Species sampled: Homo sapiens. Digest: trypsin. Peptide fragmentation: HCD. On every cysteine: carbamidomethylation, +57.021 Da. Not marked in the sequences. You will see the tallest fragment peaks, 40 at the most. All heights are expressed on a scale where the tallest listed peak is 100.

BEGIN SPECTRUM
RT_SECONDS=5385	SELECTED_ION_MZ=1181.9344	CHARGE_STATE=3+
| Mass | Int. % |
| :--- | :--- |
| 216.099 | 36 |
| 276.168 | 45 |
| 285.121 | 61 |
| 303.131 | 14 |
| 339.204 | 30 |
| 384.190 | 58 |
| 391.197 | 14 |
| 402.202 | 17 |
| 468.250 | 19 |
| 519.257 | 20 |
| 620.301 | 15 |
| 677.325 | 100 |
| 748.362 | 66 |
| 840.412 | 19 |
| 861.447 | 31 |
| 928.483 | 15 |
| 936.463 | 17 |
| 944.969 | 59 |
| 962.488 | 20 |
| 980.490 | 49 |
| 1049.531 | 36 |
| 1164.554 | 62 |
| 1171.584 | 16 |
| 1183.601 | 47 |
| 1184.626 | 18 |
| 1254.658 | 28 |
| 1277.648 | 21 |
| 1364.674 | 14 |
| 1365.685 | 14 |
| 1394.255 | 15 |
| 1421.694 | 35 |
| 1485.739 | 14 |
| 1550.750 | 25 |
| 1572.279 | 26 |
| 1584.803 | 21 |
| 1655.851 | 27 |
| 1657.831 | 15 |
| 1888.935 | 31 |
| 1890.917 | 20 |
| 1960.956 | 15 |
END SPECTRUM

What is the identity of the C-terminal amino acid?
Arginine, written R.

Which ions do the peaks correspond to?
ion	m/z
y2 +TR	276.168
y3 +D	391.197
y4 +Q	519.257
y5 +T	620.301
y6 +G	677.325
y7 +A	748.362
y8 +L	861.447
y9 +T	962.488
y10 +S	1049.531
y11 +D	1164.554
y12 +I	1277.648
y13 +S	1364.674
y14 +G	1421.694
y15 +E	1550.750
y18 +PLQ	1888.935
y18++	944.969
y19++ +A	980.490
b2 +SQ	216.099
b3 +S	303.131
b4 +V	402.202
b10	928.483
b12 +GW	1171.584
b16	1485.739
b17 +V	1584.803
b18 +A	1655.851
y18-NH3++	936.463
b3-H2O	285.121
b4-H2O	384.190
PLQ internal	339.204
PLQE internal	468.250
y13 M+1	1365.685

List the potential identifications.
SQSVPASTGLGWGSGLVAPLQEGSIDSTLAGTQDTR
Estimated confidence: near certain

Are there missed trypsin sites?
No site was missed.

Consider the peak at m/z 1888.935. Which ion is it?
m/z 1888.935 is assigned as y18, that is, the last 18 residues (PLQEGSIDSTLAGTQDTR), charge 1+.

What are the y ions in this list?
y2, y3, y4, y5, y6, y7, y8, y9, y10, y11, y12, y13, y14, y15, y18 and y19.